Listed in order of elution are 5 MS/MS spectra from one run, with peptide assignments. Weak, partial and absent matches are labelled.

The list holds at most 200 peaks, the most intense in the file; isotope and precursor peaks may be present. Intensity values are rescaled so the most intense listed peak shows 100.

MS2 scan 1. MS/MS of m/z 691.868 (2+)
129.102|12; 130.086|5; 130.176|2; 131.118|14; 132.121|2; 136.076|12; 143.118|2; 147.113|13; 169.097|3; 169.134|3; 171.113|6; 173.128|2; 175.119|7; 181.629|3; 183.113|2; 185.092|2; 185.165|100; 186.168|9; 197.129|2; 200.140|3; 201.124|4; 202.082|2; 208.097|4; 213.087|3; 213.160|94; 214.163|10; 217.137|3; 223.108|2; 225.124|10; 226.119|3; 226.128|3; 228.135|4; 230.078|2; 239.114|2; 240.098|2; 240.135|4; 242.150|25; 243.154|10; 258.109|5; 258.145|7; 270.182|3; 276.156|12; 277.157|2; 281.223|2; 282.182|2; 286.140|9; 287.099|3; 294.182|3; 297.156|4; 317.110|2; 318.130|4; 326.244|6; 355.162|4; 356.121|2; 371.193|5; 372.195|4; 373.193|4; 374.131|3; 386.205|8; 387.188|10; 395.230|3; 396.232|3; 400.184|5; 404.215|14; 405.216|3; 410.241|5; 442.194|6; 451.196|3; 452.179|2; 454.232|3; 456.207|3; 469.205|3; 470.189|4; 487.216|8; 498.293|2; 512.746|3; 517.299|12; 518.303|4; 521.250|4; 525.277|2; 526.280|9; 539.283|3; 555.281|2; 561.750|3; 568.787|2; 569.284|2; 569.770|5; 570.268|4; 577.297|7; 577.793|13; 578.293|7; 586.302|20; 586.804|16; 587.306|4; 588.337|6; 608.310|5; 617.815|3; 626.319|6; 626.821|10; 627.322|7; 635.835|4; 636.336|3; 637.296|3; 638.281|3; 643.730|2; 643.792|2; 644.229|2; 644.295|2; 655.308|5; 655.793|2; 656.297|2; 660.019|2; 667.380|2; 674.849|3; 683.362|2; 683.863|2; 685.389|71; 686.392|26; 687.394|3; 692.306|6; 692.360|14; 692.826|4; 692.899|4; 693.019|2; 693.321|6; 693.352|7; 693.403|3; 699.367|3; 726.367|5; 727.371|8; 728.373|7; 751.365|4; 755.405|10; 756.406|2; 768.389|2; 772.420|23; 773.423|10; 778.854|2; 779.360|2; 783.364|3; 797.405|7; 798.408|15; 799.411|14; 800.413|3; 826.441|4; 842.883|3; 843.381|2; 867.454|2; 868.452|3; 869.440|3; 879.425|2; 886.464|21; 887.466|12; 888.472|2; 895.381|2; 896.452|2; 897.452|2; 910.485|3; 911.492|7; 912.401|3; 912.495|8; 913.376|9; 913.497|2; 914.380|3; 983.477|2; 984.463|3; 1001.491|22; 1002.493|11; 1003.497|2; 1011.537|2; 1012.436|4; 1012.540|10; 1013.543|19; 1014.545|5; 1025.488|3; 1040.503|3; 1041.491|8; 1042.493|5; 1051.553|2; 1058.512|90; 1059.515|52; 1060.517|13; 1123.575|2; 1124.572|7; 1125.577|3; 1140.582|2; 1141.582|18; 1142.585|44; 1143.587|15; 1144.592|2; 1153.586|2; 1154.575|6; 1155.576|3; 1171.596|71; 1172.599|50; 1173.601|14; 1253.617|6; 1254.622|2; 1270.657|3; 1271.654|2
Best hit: LQETLATTETFK at M+1 - highly likely
Assigned peaks: y1-H2O at 129.102, y1-NH3 at 130.086, y1 at 147.113, b2-NH3 at 225.124, b2-NH3 isotope at 226.128, b2 at 242.150, y2 at 294.182, b3 at 371.193, y3 at 395.230, b4-H2O at 454.232, y6 at 726.367, y6 isotope at 727.371, y6 2nd isotope at 728.373, y7 at 797.405, y7 isotope at 798.408, y7 2nd isotope at 799.411, y7 3rd isotope at 800.413, y8 at 910.485, y8 isotope at 911.492, y8 2nd isotope at 912.495, y8 3rd isotope at 913.497, y9 at 1011.537, y9 isotope at 1012.540, y10 at 1140.582, y10 isotope at 1141.582

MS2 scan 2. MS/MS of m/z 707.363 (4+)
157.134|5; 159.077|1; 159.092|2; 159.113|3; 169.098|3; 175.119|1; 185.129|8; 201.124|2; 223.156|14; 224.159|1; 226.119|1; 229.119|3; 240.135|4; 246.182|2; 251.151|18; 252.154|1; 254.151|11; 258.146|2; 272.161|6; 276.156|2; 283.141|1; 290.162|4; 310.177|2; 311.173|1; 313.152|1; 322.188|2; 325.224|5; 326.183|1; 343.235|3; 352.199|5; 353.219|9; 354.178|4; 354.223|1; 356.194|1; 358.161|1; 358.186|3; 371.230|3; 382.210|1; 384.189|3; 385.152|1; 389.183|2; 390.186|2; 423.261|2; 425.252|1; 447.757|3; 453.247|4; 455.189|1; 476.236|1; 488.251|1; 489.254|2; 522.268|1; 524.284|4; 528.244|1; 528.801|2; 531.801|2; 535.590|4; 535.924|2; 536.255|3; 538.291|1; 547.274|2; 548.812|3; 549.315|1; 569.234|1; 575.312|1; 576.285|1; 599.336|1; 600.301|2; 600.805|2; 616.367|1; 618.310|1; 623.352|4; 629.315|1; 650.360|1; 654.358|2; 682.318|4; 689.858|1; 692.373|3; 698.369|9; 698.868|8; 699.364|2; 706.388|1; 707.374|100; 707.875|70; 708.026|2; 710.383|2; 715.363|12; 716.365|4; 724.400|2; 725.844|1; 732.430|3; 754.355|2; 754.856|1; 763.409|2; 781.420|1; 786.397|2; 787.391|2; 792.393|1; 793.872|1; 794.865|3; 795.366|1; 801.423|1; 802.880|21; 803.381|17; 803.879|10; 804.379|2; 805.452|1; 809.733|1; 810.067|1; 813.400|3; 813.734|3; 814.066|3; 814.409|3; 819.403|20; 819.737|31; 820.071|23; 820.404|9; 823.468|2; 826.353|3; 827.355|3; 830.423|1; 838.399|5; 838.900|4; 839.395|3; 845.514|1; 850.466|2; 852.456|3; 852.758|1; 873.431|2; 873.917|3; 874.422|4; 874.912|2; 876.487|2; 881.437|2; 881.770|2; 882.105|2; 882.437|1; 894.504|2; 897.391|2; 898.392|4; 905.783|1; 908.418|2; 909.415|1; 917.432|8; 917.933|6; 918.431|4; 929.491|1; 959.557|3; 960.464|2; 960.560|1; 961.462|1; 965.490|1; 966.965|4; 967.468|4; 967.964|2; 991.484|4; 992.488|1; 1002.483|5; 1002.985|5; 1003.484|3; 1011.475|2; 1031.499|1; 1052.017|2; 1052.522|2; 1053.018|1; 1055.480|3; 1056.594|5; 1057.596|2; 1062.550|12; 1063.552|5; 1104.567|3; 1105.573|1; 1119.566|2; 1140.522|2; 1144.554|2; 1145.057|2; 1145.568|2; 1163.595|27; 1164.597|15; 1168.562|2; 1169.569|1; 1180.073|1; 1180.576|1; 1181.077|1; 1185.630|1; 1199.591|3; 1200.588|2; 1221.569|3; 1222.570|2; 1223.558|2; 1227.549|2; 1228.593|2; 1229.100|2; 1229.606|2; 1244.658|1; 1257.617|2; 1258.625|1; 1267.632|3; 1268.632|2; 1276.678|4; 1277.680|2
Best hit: no confident match

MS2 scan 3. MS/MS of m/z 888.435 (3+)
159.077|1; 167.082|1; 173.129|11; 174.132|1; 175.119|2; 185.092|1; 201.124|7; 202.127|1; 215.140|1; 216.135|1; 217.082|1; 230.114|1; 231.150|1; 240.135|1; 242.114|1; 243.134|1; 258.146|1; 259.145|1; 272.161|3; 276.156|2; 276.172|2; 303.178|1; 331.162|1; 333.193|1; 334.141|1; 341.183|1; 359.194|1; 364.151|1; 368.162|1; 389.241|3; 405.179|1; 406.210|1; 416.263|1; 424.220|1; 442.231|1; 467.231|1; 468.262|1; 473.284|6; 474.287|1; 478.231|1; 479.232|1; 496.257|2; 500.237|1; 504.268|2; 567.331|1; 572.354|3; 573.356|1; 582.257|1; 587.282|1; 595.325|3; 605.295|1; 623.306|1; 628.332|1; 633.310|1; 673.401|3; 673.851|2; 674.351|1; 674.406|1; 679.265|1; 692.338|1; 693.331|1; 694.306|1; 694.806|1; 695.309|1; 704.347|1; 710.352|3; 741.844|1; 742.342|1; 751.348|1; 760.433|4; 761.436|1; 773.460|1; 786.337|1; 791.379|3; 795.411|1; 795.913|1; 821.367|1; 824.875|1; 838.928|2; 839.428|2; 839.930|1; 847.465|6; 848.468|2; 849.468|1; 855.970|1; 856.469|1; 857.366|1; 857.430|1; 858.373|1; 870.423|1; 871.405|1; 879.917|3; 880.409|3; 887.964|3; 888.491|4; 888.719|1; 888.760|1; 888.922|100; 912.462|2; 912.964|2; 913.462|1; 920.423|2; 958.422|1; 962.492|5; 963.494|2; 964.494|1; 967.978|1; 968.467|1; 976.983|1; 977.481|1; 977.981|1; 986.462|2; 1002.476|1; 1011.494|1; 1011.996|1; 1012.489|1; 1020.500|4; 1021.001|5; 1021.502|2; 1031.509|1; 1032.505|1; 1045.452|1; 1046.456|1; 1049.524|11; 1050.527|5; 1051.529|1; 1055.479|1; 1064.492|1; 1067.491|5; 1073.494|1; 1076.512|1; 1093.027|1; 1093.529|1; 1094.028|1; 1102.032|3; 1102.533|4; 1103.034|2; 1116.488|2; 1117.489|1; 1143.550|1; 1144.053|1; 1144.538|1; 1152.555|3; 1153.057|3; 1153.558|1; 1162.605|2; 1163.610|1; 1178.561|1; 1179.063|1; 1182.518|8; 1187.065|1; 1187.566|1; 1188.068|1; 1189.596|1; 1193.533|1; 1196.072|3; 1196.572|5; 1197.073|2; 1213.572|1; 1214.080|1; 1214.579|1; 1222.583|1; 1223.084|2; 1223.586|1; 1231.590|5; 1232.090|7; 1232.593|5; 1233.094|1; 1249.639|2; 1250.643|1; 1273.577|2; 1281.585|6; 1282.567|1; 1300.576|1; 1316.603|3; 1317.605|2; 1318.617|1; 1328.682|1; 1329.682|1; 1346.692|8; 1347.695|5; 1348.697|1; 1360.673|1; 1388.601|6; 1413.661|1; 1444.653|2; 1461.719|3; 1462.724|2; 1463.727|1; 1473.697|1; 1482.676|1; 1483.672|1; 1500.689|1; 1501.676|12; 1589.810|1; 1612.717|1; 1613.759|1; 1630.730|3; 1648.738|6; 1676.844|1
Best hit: SIASTYSEFSKDPSLSDSSTVGLQR at M+1 - almost certain
Assigned peaks: int(AS) at 159.077, int(PS-H2O) at 167.082, a2 at 173.129, a2 isotope at 174.132, y1 at 175.119, int(PS) at 185.092, b2 at 201.124, b2 isotope at 202.127, int(SK) at 216.135, int(SE) at 217.082, int(TVG-H2O) at 240.135, int(TVG) at 258.146, b3 at 272.161, y2 at 303.178, int(SKD) at 331.162, b4-H2O at 341.183, b4 at 359.194, int(SEF) at 364.151, y3 at 416.263, b5-H2O at 442.231, y4 at 473.284, y4 isotope at 474.287, int(FSKD) at 478.231, int(FSKD) isotope at 479.232, int(PSLSD) at 500.237, y5 at 572.354, y5 isotope at 573.356, b6-H2O at 605.295, b6 at 623.306, y6 at 673.401, y13++ at 673.851, y13++ isotope at 674.351, y6 isotope at 674.406, b14-H2O++ at 741.844, b14-NH3++ at 742.342, y7 at 760.433, y7 isotope at 761.436, y15++ at 795.411, y15++ isotope at 795.913, b8-H2O at 821.367, y16++ at 838.928, y16++ isotope at 839.428, y16++ 2nd isotope at 839.930, y8 at 847.465, y8 isotope at 848.468, y8 2nd isotope at 849.468, y17++ at 912.462, y17++ isotope at 912.964, y17++ 2nd isotope at 913.462, y9 at 962.492, y9 isotope at 963.494, y9 2nd isotope at 964.494, y18-H2O++ at 967.978, y18-NH3++ at 968.467, y18++ at 976.983, y18++ isotope at 977.481, y18++ 2nd isotope at 977.981, y19-H2O++ at 1011.494, y19-H2O++ isotope at 1011.996, y19-H2O++ 2nd isotope at 1012.489, y19++ at 1020.500, y19++ isotope at 1021.001, y19++ 2nd isotope at 1021.502, y10-H2O at 1031.509, y10-H2O isotope at 1032.505, y10 at 1049.524, y10 isotope at 1050.527, y10 2nd isotope at 1051.529, b10-H2O at 1055.479, y20-H2O++ at 1093.027, y20-H2O++ isotope at 1093.529, y20-H2O++ 2nd isotope at 1094.028, y20++ at 1102.032, y20++ isotope at 1102.533, y20++ 2nd isotope at 1103.034, y21-H2O++ at 1143.550, y21-H2O++ isotope at 1144.053, y21++ at 1152.555, y21++ isotope at 1153.057, y21++ 2nd isotope at 1153.558, y11 at 1162.605, y11 isotope at 1163.610, y22-H2O++ at 1187.065, y22-H2O++ isotope at 1187.566, y22-H2O++ 2nd isotope at 1188.068, y22++ at 1196.072, y22++ isotope at 1196.572, y22++ 2nd isotope at 1197.073, y23-H2O++ at 1222.583, y23-H2O++ isotope at 1223.084, y23-H2O++ 2nd isotope at 1223.586, y23++ at 1231.590, y23++ isotope at 1232.090, y23++ 2nd isotope at 1232.593, y23++ 3rd isotope at 1233.094, y12 at 1249.639, y12 isotope at 1250.643, b12 at 1316.603, b12 isotope at 1317.605, b12 2nd isotope at 1318.617, y13-H2O at 1328.682, y13-H2O isotope at 1329.682, y13 at 1346.692, y13 isotope at 1347.695, y13 2nd isotope at 1348.697, b13 at 1413.661, y14 at 1461.719, y14 isotope at 1462.724, y14 2nd isotope at 1463.727, b14-H2O at 1482.676, b14-NH3 at 1483.672, b14 at 1500.689, y15 at 1589.810, b15 at 1613.759, y16 at 1676.844

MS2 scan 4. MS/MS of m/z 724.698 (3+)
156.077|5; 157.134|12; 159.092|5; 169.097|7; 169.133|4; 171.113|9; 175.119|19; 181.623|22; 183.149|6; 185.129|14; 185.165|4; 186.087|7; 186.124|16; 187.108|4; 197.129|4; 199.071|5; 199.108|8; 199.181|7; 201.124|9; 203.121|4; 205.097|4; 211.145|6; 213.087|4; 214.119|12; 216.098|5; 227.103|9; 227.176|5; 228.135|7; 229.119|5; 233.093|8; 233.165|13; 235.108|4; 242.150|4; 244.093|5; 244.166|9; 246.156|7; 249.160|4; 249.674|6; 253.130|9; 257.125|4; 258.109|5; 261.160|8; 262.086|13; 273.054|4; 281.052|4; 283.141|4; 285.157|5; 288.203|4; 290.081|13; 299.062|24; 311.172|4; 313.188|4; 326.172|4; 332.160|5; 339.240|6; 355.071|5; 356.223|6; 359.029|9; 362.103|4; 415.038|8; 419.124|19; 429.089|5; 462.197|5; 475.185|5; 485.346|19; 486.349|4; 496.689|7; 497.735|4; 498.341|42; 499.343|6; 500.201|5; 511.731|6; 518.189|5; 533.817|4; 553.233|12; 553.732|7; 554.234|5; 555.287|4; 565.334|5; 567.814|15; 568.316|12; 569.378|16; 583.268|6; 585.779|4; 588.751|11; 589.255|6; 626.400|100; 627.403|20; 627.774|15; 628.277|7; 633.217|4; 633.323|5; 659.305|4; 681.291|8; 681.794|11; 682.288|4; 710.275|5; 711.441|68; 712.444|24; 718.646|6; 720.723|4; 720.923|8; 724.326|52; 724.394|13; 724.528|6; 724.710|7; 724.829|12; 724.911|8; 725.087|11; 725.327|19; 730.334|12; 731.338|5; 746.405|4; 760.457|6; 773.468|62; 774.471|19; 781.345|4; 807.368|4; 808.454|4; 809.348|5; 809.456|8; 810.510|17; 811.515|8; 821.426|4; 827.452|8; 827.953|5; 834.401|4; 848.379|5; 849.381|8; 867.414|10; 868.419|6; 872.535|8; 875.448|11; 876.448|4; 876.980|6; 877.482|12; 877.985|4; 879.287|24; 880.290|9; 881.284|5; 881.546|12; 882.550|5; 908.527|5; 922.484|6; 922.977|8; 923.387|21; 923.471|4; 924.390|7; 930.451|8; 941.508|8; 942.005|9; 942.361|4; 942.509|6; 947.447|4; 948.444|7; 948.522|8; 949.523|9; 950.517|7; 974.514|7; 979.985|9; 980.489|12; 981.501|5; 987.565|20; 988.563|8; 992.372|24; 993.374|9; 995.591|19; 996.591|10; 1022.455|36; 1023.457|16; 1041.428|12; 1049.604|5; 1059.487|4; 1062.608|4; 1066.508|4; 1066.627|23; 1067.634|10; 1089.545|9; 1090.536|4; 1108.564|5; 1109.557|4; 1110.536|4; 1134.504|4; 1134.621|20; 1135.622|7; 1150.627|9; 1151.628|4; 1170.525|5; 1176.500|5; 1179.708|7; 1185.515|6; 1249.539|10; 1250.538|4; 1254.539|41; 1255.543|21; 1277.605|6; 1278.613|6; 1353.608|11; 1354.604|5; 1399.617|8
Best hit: C[Carbamidomethyl]EEVDMDLLANAVPEPLKK at M+1 - almost certain
Assigned peaks: int(ANA) at 257.125, a2 at 262.086, int(NAV) at 285.157, b2 at 290.081, int(VPE) at 326.172, int(PLK) at 339.240, y6++ at 356.223, int(DMD) at 362.103, b3 at 419.124, int(EVDM) at 475.185, y4 at 485.346, y4 isotope at 486.349, b4 at 518.189, y10++ at 533.817, int(PEPLK) at 565.334, b5 at 633.217, y6 at 711.441, y6 isotope at 712.444, y7 at 810.510, y7 isotope at 811.515, y15++ at 827.452, y15++ isotope at 827.953, y16++ at 876.980, y16++ isotope at 877.482, y16++ 2nd isotope at 877.985, b7 at 879.287, b7 isotope at 880.290, y8 at 881.546, y8 isotope at 882.550, y17++ at 941.508, y17++ isotope at 942.005, y17++ 2nd isotope at 942.509, b8 at 992.372, b8 isotope at 993.374, y9 at 995.591, y9 isotope at 996.591, y10-NH3 at 1049.604, y10 at 1066.627, y10 isotope at 1067.634, b10 at 1176.500, y11 at 1179.708

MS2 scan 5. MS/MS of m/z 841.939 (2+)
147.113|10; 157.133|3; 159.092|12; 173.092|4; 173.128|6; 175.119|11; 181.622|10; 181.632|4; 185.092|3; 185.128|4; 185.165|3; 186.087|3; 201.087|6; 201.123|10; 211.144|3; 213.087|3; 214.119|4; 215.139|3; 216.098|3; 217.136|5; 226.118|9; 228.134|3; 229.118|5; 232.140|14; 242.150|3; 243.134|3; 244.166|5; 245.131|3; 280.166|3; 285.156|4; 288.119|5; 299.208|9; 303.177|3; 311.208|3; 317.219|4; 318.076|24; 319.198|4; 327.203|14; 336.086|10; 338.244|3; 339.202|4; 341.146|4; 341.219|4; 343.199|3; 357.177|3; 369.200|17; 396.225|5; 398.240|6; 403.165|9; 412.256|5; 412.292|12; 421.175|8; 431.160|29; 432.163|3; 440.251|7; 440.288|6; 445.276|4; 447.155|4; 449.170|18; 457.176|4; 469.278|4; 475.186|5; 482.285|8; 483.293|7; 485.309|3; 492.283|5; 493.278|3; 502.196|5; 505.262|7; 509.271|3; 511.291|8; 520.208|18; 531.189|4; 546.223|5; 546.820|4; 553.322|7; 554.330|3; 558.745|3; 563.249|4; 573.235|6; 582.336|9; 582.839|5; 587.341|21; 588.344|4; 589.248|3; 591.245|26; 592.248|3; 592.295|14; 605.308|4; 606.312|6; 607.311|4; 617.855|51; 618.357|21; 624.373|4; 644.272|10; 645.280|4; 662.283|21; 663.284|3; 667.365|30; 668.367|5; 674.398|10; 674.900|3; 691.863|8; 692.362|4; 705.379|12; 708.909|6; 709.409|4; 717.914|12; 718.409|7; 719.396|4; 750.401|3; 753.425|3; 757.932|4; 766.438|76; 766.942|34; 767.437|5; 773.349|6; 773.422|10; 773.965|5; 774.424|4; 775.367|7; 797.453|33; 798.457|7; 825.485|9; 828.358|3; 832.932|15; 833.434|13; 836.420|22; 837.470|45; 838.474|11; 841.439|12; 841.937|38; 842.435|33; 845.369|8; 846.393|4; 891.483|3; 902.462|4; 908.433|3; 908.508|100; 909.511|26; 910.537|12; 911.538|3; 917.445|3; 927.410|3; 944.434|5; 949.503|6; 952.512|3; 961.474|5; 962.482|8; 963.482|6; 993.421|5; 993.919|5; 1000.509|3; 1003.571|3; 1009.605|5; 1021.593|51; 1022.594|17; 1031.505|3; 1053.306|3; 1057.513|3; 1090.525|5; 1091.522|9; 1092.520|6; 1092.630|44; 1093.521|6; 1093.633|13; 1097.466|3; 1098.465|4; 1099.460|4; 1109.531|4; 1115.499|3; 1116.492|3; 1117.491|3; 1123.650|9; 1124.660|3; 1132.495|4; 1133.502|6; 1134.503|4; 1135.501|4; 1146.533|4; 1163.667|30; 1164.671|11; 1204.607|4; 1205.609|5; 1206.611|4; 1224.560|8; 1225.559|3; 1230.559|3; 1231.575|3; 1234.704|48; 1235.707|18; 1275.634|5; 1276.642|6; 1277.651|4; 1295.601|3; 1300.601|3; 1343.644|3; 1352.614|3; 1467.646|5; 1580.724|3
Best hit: C[Trioxidation]PSIAAAIAAVNALHGR - highly likely
Assigned peaks: int(IA-CO) at 157.133, int(SI-CO) at 173.128, y1 at 175.119, int(PS) at 185.092, int(IA) at 185.128, int(NA) at 186.087, int(SI) at 201.123, int(VN) at 214.119, y2 at 232.140, int(AAV) at 242.150, int(AVN) at 285.156, b3-H2O at 318.076, int(IAAA) at 327.203, b3 at 336.086, int(SIAA) at 343.199, y3 at 369.200, int(VNAL) at 398.240, a4 at 421.175, b4-H2O at 431.160, b4-H2O isotope at 432.163, int(PSIAA) at 440.251, b4 at 449.170, y4 at 482.285, b5-H2O at 502.196, int(PSIAAA) at 511.291, b5 at 520.208, y11++ at 546.820, y5 at 553.322, y5 isotope at 554.330, a6 at 563.249, b6-H2O at 573.235, y12++ at 582.336, y12++ isotope at 582.839, b6 at 591.245, b6 isotope at 592.248, y13++ at 617.855, y13++ isotope at 618.357, b7-H2O at 644.272, b7-H2O isotope at 645.280, b7 at 662.283, b7 isotope at 663.284, y6 at 667.365, y6 isotope at 668.367, y14++ at 674.398, y14++ isotope at 674.900, y15-H2O++ at 708.909, y15-H2O++ isotope at 709.409, y15++ at 717.914, y15++ isotope at 718.409, y16-NH3++ at 757.932, y7 at 766.438, y7 isotope at 767.437, b8 at 775.367, p-H2O++ at 832.932, p-H2O++ isotope at 833.434, y8 at 837.470, y8 isotope at 838.474, p++ at 841.937, p++ isotope at 842.435, y9-NH3 at 891.483, y9 at 908.508, y9 isotope at 909.511, b10 at 917.445, y10 at 1021.593, y10 isotope at 1022.594, y11 at 1092.630, y11 isotope at 1093.633, y12 at 1163.667, y12 isotope at 1164.671, y13 at 1234.704, y13 isotope at 1235.707

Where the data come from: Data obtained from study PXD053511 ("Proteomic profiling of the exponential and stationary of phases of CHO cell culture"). The sample was obtained from Cricetulus griseus. Conditions of this sample: strain: CHO-K1GS (non-antibody producing); material: cell pellet; medium: CD FortiCHO with 4 mM L-glutamine; treatment: cycloheximide before harvest; dose: 100 µg/ml for 5 min; time: 96 h (exponential phase). The protease used was trypsin. Tandem mass spectra were obtained on Orbitrap Eclipse by means of HCD fragmentation.